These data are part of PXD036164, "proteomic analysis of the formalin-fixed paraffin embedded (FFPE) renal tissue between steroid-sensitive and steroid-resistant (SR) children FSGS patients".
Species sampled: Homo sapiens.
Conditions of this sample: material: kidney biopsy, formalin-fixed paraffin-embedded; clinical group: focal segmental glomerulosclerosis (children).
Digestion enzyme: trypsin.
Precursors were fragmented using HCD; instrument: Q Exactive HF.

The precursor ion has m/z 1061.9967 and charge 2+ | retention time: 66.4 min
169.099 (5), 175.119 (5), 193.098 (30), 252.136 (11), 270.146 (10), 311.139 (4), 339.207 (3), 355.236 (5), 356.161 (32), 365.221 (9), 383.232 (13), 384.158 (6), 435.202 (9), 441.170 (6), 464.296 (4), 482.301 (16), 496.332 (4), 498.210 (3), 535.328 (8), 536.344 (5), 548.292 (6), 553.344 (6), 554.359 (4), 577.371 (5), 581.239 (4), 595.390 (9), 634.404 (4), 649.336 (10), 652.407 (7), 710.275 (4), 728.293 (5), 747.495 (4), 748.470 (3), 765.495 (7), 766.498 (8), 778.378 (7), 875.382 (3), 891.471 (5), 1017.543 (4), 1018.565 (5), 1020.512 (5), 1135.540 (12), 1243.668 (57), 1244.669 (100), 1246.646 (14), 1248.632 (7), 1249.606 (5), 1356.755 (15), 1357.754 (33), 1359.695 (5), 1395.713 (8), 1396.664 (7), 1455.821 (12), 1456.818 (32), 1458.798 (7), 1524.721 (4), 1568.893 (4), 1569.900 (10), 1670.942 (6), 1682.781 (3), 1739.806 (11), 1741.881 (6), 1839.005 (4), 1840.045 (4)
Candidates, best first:
1. [+57.0215]-YYGGTEFIDELETLC[+57.0215]QK: 70%
2. something unlisted: 30%
Fragment matches: a1 (193.098) | a2 (356.161) | b2 (384.158) | y3 (435.202) | b3 (441.170) | y4 (548.292) | b5-H2O (581.239) | y5 (649.336) | b6-H2O (710.275) | b6 (728.293) | y6 (778.378) | y7 (891.471) | y8 (1020.512) | y9 (1135.540) | y10 (1248.632) | y12 (1524.721) | y14 (1682.781) | y15 (1739.806)